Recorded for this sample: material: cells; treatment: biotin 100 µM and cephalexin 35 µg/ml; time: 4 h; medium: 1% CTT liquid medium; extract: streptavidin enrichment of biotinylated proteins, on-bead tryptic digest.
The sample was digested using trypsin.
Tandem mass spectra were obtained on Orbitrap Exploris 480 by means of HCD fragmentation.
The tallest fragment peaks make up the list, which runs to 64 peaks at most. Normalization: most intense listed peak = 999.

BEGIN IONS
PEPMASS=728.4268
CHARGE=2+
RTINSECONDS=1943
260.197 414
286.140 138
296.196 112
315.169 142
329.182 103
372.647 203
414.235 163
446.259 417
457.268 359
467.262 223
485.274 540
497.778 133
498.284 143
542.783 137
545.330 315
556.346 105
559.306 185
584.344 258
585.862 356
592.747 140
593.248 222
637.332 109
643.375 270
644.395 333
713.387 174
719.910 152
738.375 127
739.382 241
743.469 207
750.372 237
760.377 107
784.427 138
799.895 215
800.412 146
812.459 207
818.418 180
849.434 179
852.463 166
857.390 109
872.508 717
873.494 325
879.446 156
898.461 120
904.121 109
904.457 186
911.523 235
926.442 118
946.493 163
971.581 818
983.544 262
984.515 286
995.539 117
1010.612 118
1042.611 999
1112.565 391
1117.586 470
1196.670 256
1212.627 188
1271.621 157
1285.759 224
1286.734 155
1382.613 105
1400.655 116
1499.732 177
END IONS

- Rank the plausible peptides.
  GIDKAVEVVVGELK (very strong, 99%)

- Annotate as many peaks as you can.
  1042.611: y10; 971.581: y9; 872.508: y8; 485.274: b5; 446.259: y4; 260.197: y2; 585.862: y11^2; 644.395: y6; 545.330: y5; 643.375: y12^2; 584.344: b6; 1196.670: b12; 911.523: b9; 1285.759: y12; 467.262: b5-H2O; 812.459: b8; 743.469: y7; 713.387: b7; 414.235: b4; 719.910: p-NH3^2; 315.169: DKA internal; 286.140: b3; 556.346: a6

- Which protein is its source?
  Chaperonin GroEL 1 (groEL1, Q1D3Y5), residues 119 to 132.

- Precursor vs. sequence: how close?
  Error +3.2 ppm vs. calculated m/z 728.4245.